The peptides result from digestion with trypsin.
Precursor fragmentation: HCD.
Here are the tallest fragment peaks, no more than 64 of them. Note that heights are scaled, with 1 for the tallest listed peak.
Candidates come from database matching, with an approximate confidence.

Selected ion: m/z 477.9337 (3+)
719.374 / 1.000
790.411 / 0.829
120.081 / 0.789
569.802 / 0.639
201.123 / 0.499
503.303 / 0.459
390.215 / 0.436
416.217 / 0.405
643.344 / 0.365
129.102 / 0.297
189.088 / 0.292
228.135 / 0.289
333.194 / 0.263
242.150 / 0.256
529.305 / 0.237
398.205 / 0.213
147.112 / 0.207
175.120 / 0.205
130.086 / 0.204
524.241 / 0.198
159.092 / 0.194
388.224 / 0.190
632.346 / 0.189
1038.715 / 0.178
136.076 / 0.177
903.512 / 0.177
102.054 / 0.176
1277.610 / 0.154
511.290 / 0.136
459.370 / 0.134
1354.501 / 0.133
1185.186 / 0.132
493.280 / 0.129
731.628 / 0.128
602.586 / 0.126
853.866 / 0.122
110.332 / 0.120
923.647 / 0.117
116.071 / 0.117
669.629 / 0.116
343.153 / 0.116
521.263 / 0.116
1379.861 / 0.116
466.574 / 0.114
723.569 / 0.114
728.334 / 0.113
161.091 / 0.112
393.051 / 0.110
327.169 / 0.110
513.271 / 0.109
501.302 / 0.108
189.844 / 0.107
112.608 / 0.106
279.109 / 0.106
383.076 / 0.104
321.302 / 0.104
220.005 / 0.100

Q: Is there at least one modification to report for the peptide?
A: No, none to report.

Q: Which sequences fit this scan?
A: STVGALLASELGWK (confident)

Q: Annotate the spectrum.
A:
102.054	imm. E
129.102	y1-H2O
130.086	y1-NH3
147.112	y1
159.092	imm. W
161.091	a2
189.088	b2
201.123	int TV
228.135	int VGA
242.150	int GAL
327.169	b4-H2O
333.194	y2
388.224	a5
390.215	y3
398.205	b5-H2O
416.217	b5
503.303	y4
511.290	b6-H2O
529.305	b6
632.346	y5
719.374	y6
790.411	y7
903.512	y8

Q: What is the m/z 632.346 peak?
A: The peak at m/z 632.346 comes from y5, that is, the last 5 residues (ELGWK), charge 1+.

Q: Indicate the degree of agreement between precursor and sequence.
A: The expected m/z is 477.9329, making the error +1.6 ppm.

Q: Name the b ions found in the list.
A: b2, b5 and b6.

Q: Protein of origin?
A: Probable gluconokinase (IDNK, Q5T6J7), residues 18 to 31.